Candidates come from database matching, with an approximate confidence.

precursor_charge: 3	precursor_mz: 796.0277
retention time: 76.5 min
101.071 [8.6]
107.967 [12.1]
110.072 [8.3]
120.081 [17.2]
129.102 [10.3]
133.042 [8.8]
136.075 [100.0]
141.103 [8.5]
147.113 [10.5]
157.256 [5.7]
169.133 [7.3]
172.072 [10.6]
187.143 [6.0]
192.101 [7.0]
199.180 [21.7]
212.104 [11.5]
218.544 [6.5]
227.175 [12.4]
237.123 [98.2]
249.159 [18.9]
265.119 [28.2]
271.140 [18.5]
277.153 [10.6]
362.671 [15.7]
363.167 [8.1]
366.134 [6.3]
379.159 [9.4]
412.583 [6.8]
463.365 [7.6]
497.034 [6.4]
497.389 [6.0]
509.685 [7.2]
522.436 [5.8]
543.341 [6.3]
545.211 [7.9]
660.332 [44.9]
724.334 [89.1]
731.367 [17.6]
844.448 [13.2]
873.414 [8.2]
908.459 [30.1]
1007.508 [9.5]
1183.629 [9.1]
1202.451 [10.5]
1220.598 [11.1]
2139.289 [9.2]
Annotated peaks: 147.113 is y1 +K | 724.334 is y6 | 362.671 is y6^2 | 908.459 is y8 +IA | 873.414 is y15^2 | 265.119 is b2 +TY | 379.159 is b3 +N | 129.102 is y1-H2O | 660.332 is y6-CH4SO | 731.367 is y7-CH4SO | 237.123 is a2 | 249.159 is LY-CO internal | 277.153 is LY internal | 120.081 is immonium F | 136.075 is immonium Y
What it could be:
- TYNFDNM[Oxidation]KDGLYIAPAFM[Oxidation]DK (prob. 35%)
Neutral mass: 2385.061 Da

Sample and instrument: The study's record names Physcomitrium patens and Arabidopsis thaliana. Digested with trypsin. Data acquired on Q Exactive.